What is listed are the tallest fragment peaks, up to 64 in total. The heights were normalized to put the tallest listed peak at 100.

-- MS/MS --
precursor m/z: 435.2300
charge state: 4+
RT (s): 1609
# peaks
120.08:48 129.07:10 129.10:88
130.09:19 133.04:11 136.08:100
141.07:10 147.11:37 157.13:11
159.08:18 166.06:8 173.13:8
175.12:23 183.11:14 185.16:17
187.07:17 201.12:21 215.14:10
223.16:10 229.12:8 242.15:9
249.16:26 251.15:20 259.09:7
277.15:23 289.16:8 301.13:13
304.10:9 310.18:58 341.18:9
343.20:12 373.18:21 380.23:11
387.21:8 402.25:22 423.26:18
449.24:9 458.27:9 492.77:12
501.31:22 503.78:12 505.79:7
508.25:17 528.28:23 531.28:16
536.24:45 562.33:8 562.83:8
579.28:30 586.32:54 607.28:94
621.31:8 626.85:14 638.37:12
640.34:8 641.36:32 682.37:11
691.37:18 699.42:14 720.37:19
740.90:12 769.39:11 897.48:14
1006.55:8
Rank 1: AGEVEELIKEHEQVK
Est. probability: 0.90
PTMs: none | Formula: C75H124N20O27 | Monoisotopic mass: 1736.8945 Da | Explained intensity: 22% | Bond coverage: 10 of 14 | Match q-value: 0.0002 | Precursor neutral mass: 1736.891 Da
Annotated peaks: 129.07 b2; 129.10 y1-H2O; 130.09 y1-NH3; 147.11 y1; 449.24 y7++; 505.79 y8++; 531.28 b14+++; 562.33 y9++; 562.83 y9++ M+1; 626.85 y10++; 640.34 y5; 682.37 y11-H2O++; 691.37 y11++; 740.90 y12++; 769.39 y6; 897.48 y7
Probable second peptide in the scan: RESYAIYIYK [z=3] - 310.18 y2; 373.18 b3; 423.26 y3; 536.24 b4; 586.32 y4; 607.28 b5; 720.37 b6

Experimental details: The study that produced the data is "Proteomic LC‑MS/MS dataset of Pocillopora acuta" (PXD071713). Sample from Pocillopora acuta. Digestion enzyme: trypsin. Spectra were recorded on Q Exactive HF using HCD fragmentation.